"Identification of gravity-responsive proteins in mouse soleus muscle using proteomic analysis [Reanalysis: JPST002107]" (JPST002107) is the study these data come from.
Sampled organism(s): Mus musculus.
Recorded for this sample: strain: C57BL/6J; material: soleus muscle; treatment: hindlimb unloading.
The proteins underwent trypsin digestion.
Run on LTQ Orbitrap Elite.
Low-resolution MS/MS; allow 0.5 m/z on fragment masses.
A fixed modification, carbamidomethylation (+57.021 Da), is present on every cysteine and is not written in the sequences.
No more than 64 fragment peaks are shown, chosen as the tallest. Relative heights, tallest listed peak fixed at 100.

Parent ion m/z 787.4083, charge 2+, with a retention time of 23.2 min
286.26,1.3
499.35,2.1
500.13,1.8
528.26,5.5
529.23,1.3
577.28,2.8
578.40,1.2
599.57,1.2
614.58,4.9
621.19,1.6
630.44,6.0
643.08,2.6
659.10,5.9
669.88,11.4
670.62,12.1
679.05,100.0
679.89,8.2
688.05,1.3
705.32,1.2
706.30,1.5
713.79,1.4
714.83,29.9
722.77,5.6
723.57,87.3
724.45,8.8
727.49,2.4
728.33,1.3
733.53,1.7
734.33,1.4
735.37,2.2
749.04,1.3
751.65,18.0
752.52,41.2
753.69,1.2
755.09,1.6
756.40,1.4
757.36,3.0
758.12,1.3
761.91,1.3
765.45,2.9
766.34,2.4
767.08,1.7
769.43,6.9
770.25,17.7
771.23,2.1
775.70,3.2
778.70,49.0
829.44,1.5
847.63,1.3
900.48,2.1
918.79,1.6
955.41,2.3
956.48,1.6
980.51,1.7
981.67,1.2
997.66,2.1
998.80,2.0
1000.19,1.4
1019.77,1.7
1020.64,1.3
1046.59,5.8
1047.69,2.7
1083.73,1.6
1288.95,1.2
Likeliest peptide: ERIEAQNRPFDAK - 99%
PTMs: none | Molecular formula: C67H108N22O22 | Calculated mass: 1572.8009 Da | Mass error: +0.8 ppm | Matched intensity: 38% | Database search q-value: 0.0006 | From protein: Myosin-2 (Myh2, G3UW82) | Residues: 23-35 | Stretches of unproven order: R2-E4, A5-Q6, N7-R8, P9-D11, A12-K13
Fragment annotation: y5 = 577.28, y9 = 1046.59, y12(2+) = 722.77, b4 = 528.26, b6 = 727.49, b8 = 997.66, b8(2+) = 499.35, b11(2+) = 679.05, b11-18(2+) = 669.88, p-18(2+) = 778.70, b4 isotope = 529.23, y5 isotope = 578.40, b6 isotope = 728.33, y9 isotope = 1047.69